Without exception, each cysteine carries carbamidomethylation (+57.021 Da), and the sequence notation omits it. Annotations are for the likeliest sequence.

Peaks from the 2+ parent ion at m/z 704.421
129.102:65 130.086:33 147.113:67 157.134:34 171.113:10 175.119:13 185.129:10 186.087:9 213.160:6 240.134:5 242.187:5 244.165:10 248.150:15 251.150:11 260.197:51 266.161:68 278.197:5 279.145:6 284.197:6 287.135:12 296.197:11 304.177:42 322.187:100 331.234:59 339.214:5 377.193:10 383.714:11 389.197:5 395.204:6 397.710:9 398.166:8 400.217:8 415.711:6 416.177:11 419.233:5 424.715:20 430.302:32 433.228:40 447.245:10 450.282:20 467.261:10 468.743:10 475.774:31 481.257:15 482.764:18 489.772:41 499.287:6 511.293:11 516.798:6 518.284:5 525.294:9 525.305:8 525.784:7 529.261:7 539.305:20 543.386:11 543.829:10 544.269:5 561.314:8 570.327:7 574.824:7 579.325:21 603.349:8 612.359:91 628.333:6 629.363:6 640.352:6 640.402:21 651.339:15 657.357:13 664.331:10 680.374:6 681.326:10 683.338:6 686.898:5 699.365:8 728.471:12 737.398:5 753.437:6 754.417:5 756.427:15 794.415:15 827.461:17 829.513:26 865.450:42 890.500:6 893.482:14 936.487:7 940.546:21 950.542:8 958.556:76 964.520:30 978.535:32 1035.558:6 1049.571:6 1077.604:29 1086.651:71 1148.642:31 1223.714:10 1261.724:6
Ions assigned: 147.11 -> y1, 260.20 -> y2, 331.23 -> y3, 430.30 -> y4, 543.39 -> y5, 728.47 -> y7, 829.51 -> y8, 958.56 -> y9, 1086.65 -> y10, 543.83 -> y10^2, 1223.71 -> y11, 612.36 -> y11^2, 185.13 -> b2, 322.19 -> b3, 450.28 -> b4, 579.33 -> b5, 680.37 -> b6, 737.40 -> b7, 865.45 -> b8, 433.23 -> b8^2, 978.54 -> b9, 489.77 -> b9^2, 1077.60 -> b10, 539.31 -> b10^2, 1148.64 -> b11, 574.82 -> b11^2, 1261.72 -> b12, 129.10 -> y1-H2O, 130.09 -> y1-NH3, 242.19 -> y2-H2O, 940.55 -> y9-H2O, 603.35 -> y11-H2O^2, 304.18 -> b3-H2O, 561.31 -> b5-H2O, 424.72 -> b8-NH3^2, 481.26 -> b9-NH3^2, 157.13 -> a2, 950.54 -> a9, 171.11 -> VA internal, 186.09 -> GQ internal, 213.16 -> IV internal, 251.15 -> IH internal, 266.16 -> HK internal, 284.20 -> IVA internal, 287.14 -> TGQ internal, 377.19 -> HKE-H2O internal, 395.20 -> HKE internal, 400.22 -> TGQI internal, 416.18 -> ETGQ internal
Candidate peptides:
* AIHKETGQIVAIK (confidence 99%)
Modifications: none
Elemental formula: C63H110N18O18
Monoisotopic mass: 1406.8245 Da
Backbone bonds with an ion: 11 of 12
Neutral mass: 1406.827 Da
Residues the ladder does not order: A1-I2

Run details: Sample species: Homo sapiens. Digest: trypsin. Which fragmentation method? HCD.